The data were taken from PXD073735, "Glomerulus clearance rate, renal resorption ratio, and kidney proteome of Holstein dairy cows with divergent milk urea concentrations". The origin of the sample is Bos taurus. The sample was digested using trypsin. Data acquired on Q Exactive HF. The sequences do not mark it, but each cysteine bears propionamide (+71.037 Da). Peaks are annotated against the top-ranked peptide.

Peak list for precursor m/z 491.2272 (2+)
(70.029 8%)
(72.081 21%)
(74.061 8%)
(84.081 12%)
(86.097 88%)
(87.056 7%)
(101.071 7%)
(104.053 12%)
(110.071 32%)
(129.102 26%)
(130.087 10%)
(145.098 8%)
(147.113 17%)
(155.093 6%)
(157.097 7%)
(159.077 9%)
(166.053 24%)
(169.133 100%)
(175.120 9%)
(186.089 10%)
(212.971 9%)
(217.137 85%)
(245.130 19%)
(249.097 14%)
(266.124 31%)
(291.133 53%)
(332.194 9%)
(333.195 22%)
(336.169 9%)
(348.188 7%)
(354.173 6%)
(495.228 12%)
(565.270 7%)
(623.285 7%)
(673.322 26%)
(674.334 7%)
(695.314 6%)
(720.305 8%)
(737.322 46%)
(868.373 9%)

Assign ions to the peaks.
{"147.11": "y1", "348.19": "y3", "495.23": "y4", "623.29": "y5", "737.32": "y6", "868.37": "y7", "245.13": "b2", "129.10": "y1-H2O", "130.09": "y1-NH3", "720.31": "y6-NH3", "217.14": "a2", "84.08": "imm K-NH3", "86.10": "imm L/I", "87.06": "imm N", "101.07": "imm Q", "104.05": "imm M"}

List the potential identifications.
LMNQM[Oxidation]NSK 0.99

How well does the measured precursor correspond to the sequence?
The mass error is -2.1 ppm, as the calculated m/z is 491.2282.

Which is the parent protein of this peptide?
Hydroxysteroid dehydrogenase-like protein 2 (HSDL2, A4FUZ6), residues 410 to 417; the same sequence is also encoded elsewhere (other genes: 1).